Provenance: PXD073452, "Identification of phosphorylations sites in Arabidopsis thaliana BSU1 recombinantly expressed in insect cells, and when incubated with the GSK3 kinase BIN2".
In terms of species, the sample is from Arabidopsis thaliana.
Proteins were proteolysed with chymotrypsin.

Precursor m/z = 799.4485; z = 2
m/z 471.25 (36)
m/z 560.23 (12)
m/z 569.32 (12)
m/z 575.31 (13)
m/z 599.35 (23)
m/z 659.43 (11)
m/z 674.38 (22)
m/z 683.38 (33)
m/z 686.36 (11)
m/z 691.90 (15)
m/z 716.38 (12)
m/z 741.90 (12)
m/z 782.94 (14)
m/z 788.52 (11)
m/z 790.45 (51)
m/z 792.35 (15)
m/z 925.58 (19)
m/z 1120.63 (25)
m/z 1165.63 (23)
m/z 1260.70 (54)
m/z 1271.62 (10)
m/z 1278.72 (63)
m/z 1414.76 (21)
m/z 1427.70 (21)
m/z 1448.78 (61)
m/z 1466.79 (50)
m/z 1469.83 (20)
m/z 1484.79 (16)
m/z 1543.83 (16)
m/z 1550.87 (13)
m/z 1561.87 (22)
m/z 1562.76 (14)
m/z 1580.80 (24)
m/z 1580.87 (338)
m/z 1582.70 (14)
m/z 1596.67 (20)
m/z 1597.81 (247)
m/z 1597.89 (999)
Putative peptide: QSTQDLHKKVISTL
Probability correct: 99%
Formula: C69H120N20O23
Calculated monoisotopic mass: 1596.8835 Da
Error: -0.7 ppm
Share of listed intensity explained: 61%
Termini: one end was not made by the enzyme
Peak annotations: y(7) = 788.52, y(8) = 925.58, y(12)²⁺ = 691.90, y(13) = 1469.83, b(5) = 560.23, b(10) = 1165.63, b(11) = 1278.72, b(12)²⁺ = 683.38, b(13) = 1466.79, b(7)-H2O = 792.35, b(11)-H2O = 1260.70, b(12)-H2O²⁺ = 674.38, b(13)-H2O = 1448.78, parent-H2O²⁺ = 790.45, parent = 1597.89